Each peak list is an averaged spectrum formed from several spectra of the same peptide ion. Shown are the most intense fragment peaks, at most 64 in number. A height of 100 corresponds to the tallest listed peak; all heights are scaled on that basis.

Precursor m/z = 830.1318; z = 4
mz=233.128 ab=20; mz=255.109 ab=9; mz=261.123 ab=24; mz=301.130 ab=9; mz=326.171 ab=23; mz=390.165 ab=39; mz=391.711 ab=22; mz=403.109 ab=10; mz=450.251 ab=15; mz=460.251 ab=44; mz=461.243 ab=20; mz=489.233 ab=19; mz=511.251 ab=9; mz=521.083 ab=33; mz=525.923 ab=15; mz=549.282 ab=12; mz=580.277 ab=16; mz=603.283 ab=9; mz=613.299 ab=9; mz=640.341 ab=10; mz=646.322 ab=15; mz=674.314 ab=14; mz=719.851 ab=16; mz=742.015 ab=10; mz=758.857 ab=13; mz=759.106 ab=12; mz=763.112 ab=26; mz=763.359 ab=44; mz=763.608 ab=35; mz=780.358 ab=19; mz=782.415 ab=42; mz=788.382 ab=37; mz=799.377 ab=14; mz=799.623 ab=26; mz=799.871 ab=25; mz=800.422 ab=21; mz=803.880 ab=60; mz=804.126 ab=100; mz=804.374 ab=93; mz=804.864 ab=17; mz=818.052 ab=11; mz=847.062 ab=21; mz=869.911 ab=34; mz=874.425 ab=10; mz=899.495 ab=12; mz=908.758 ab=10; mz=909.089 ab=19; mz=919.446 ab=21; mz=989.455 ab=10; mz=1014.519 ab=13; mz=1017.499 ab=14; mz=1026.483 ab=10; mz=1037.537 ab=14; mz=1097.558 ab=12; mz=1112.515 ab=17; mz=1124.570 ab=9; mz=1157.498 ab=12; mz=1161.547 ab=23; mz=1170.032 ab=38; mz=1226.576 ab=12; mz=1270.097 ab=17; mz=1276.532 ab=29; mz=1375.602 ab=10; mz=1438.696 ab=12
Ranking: {"YPEVNASIDGDDVVYHNYFDVSMAVSTPRG": "90%"}
Mods: none | Formula: C146H213N37O50S | Monoisotopic mass: 3316.4983 Da | Backbone bonds with an ion: 10 of 29 | Protein's organism: Escherichia coli | Residues whose order the peaks leave open: Y1-P2, S7-I8, G10-D12, V14-D20, V21-G30
Marked peaks: 261.123: b2 | 390.165: b3 | 489.233: b4 | 603.283: b5 | 674.314: b6 | 874.425: b8 | 989.455: b9 | 1276.532: b12 | 1375.602: b13 | 1157.498: b20++ | 763.359: y14-H2O++ | 233.128: a2 | 461.243: a4 | 646.322: a6 | 326.171: int PEV | 403.109: int DGDD | 511.251: int PEVNA

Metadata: This sample is of Escherichia coli origin. MS2 fragmentation method: HCD.